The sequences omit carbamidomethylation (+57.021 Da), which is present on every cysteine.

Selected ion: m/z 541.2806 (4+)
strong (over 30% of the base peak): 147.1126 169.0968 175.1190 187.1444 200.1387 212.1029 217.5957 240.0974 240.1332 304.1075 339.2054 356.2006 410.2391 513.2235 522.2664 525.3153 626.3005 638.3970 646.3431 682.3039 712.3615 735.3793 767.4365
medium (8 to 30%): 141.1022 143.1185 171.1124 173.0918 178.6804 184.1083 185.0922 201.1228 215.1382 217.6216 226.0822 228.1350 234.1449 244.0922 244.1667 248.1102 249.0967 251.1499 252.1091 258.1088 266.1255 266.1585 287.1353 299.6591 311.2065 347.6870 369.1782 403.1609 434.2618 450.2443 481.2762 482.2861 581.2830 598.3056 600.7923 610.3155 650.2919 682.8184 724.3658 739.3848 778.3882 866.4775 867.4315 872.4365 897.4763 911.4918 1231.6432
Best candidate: FNHNLLPNETAHKPDLSSK (confidence 90%)
Chemical formula: C95H148N28O30
Calculated monoisotopic mass: 2161.0916 Da
Precursor mass error: +0.8 ppm
Bonds covered: 8 of 18
Protein match: Zona occludens protein 1 (TJP1, A0AAA9S4Y0)
Location: 1637-1655
Observed mass: 2161.093 Da
Peak labels: 626.3005 (b5), 646.3431 (y6), 147.1126 (y1), 513.2235 (b4), 712.3615 (y13^2), 434.2618 (y4), 739.3848 (b6), 911.4918 (y8), 234.1449 (y2), 248.1102 (b4-H2O^2), 598.3056 (y11-NH3^2)

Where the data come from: This one is from Bos taurus. The study asks how an enhanced plane of nutrition in early life affects the anterior pituitary proteome of heifer calves. Calves were fed a high or moderate plane of nutrition from 3 to 21 weeks of age. Anterior pituitary tissue was then harvested for label-free proteomics. The sample: material: anterior pituitary; time: 21 weeks of age. For digestion, trypsin was used. Measured on Q Exactive HF (HCD).